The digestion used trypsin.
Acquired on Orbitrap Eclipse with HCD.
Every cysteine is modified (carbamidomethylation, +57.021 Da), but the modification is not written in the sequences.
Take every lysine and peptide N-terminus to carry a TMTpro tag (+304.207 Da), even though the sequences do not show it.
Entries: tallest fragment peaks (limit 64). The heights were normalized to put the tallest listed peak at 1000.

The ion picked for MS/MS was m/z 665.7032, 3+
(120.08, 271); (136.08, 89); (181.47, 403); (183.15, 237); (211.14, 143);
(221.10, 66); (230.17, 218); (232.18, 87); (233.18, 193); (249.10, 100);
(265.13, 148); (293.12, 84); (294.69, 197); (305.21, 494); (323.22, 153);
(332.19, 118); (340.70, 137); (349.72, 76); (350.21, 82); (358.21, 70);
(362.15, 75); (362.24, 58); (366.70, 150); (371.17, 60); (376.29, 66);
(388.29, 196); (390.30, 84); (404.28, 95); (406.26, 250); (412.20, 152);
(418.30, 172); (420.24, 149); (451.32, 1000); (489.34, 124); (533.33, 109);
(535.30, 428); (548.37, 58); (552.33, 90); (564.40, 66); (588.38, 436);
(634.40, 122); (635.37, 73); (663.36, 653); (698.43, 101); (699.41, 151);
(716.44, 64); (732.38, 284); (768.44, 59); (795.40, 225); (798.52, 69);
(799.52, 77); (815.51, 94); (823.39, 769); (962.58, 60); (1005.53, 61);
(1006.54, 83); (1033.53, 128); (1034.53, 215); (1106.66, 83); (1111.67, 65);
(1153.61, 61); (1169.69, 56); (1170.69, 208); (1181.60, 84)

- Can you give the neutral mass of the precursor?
  Neutral mass: 1994.088 Da; formula: (m/z − 1.00728) × 3.

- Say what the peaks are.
  * 451.32 = y1+
* 588.38 = y2+
* 294.69 = y2++
* 716.44 = y3+
* 815.51 = y4+
* 962.58 = y5+
* 406.26 = b1+
* 535.30 = b2+
* 663.36 = b3+
* 823.39 = b4+
* 1033.53 = b6+
* 698.43 = y3-H2O+
* 699.41 = y3-NH3+
* 350.21 = y3-NH3++
* 635.37 = a3+
* 795.40 = a4+
* 1005.53 = a6+
* 183.15 = PL-CO internal
* 211.14 = PL internal
* 358.21 = PLF internal
* 371.17 = CPL internal
* 120.08 = Imm-F
* 305.21 = cleaved tag

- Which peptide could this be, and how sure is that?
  {"TEQCPLFVQHK": "99%"}

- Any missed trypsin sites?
  The peptide contains none.

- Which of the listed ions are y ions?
  y1, y2, y3, y4 and y5.

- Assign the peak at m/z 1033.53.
  The peak at m/z 1033.53 is the ion b6+, which here means the first 6 residues (TEQCPL), charge 1+.